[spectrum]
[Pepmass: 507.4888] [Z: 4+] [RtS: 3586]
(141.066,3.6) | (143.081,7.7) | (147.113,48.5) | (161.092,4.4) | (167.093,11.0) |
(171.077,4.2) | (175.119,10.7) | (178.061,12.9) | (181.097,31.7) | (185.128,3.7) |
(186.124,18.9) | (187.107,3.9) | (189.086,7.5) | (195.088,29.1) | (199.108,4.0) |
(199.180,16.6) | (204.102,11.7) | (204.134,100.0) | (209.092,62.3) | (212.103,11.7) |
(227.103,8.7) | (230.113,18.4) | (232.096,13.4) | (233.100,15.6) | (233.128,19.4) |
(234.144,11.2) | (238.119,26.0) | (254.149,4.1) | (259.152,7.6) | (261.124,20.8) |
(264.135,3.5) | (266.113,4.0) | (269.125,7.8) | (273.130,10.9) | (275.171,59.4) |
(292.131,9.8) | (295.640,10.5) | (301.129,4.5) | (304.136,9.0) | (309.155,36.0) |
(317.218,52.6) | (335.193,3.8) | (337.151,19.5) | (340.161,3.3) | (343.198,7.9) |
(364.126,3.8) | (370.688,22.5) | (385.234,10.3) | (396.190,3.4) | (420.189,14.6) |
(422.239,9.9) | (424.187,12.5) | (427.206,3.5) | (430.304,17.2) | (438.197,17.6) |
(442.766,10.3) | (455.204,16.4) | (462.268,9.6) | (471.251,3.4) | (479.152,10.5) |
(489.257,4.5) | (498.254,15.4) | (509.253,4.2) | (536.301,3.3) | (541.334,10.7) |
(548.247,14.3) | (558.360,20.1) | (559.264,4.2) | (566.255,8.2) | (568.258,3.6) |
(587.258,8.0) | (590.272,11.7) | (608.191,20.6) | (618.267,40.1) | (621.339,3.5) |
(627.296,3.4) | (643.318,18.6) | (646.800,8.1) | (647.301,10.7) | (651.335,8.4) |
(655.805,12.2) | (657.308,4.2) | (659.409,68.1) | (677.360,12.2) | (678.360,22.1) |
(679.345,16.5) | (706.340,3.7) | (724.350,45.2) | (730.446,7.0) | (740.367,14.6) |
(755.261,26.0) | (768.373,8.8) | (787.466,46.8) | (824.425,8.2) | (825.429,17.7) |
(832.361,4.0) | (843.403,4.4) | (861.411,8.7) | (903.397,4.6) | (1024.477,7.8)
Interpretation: GHPYYVGTQYHPEYTSK [very high]
Mass error: +2.0 ppm | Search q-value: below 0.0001 | Organism: Saccharomyces cerevisiae
What each peak is: 147.113: y1, 724.350: y6, 618.267: b5, 195.088: b2, 455.204: b4, 498.254: y4, 424.187: int(PYY), 655.805: y11++, 590.272: a5, 234.144: y2, 167.093: a2, 647.301: y11-H2O++ 13C, 861.411: y7, 646.800: y11-H2O++, 1024.477: y8, 843.403: y7-H2O, 657.308: y16+++, 335.193: y3, 706.340: y6-H2O, 568.258: y9-NH3++, 427.206: a4, 627.296: y5
Probably co-isolated: EPGATQILGK (2+), giving 204.134: y2, 227.103: b2, 317.218: y3, 430.304: y4, 558.360: y5, 659.409: y6, 730.446: y7, 787.466: y8

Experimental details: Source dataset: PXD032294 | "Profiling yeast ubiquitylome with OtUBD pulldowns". Taxon: Saccharomyces cerevisiae. Conditions of this sample: material: whole cell lysate, affinity pulldown eluate; medium: YPD; time: mid-exponential phase. Enzymatic digestion was performed using trypsin. The instrument used was Q Exactive.